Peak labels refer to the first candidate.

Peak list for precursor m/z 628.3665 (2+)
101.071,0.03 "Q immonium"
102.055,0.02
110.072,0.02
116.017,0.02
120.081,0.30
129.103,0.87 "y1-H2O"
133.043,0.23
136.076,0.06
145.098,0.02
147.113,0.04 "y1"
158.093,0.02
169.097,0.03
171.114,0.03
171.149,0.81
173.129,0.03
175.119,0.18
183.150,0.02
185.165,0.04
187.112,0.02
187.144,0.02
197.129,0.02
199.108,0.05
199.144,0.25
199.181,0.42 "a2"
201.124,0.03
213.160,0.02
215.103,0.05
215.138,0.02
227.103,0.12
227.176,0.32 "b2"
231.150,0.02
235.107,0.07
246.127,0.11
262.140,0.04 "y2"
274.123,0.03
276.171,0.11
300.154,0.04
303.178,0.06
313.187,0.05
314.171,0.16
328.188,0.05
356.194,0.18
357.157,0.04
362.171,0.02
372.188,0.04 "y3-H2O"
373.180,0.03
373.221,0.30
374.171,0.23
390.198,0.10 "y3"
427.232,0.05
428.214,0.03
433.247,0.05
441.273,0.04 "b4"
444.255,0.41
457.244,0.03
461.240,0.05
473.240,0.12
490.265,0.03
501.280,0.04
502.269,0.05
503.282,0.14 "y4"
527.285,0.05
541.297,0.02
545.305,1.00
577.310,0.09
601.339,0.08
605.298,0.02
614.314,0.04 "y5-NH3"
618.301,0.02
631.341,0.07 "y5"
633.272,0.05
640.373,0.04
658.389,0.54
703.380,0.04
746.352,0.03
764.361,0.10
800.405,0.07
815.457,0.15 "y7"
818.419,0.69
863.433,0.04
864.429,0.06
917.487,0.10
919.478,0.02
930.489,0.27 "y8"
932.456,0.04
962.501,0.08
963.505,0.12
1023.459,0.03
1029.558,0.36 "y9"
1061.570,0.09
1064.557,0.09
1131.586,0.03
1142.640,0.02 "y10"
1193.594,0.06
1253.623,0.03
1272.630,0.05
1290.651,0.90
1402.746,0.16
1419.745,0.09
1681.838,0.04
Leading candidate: LLVDLAQLQDK [almost certain, 99%]
Calculated mass: 1254.7184 Da
Matched intensity: 23%
From protein: T-complex protein 1 subunit alpha (Tb11.01.8510, Q381B0)
Location: 31-41
Taxon: Trypanosoma brucei
Observed mass: 1254.718 Da
Residues whose order the peaks leave open: L5-A6

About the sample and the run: Organism(s): Trypanosoma brucei. Experimental condition: material: cells; time: bloodstream form. The protease here was trypsin. Which instrument? Q Exactive. Fragments with a clear isotope pattern were recalculated as singly charged ions.